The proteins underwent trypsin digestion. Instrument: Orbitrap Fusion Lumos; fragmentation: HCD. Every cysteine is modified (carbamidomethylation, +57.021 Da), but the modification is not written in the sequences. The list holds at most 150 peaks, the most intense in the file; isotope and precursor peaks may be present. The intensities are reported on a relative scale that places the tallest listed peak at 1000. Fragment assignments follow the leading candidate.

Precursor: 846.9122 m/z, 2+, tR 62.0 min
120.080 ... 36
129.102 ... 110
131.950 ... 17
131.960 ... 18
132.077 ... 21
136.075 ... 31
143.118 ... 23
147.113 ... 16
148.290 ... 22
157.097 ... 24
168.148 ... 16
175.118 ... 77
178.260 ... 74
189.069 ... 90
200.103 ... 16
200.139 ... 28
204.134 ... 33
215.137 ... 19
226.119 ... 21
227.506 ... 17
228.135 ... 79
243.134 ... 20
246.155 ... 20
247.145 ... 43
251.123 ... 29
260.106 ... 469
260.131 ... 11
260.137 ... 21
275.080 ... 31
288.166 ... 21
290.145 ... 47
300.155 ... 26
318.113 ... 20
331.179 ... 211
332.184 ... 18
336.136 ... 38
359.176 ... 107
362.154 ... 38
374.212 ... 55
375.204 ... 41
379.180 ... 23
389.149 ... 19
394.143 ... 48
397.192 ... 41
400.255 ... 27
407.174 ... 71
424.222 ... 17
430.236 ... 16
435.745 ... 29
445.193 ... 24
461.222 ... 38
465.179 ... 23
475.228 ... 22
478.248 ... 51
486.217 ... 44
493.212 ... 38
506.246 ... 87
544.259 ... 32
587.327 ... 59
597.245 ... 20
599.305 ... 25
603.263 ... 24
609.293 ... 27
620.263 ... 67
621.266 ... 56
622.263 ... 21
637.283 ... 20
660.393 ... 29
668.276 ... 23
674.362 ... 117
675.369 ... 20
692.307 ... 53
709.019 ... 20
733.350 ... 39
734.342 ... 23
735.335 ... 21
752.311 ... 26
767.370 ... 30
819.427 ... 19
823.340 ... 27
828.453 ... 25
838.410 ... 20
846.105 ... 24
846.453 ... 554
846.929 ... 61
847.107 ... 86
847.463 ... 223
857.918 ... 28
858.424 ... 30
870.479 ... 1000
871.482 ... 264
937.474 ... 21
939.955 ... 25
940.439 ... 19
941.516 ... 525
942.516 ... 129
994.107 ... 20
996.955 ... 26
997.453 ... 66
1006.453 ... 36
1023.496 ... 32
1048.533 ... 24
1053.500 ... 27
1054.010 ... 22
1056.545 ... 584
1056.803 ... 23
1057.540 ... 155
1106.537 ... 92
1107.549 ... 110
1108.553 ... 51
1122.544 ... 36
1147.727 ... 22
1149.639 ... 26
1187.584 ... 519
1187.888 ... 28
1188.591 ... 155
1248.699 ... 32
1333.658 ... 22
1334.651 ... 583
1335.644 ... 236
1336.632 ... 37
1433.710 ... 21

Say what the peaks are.
175.118 y1+ +R
246.155 y2+ +A
374.212 y4+ +GA
587.327 y7+ +GGV
674.362 y8+ +S
870.479 y10+ +PV
435.745 y10++
941.516 y11+ +A
1056.545 y12+ +D
1187.584 y13+ +M
1334.651 y14+ +F
1433.710 y15+ +V
189.069 b2+ +MG
260.106 b3+ +A
359.176 b4+ +V
506.246 b5+ +F
637.283 b6+ +M
752.311 b7+ +D
823.340 b8+ +A
331.179 a4+
478.248 a5+
838.410 precursor-NH3++
129.102 int(GV-CO)
157.097 int(GV)
200.103 int(GAA)
228.135 int(GAV)
247.145 int(VF)
318.113 int(MDA)
375.204 int(GAVF)
394.143 int(FMD)
465.179 int(FMDA)
493.212 int(VFMD)
120.080 imm F
332.184 a4+ isotope
675.369 y8+ isotope
871.482 y10+ isotope
942.516 y11+ isotope
1057.540 y12+ isotope
1188.591 y13+ isotope
1335.644 y14+ isotope

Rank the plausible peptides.
MGAVFMDAPVSGGVGAAR - high, 99%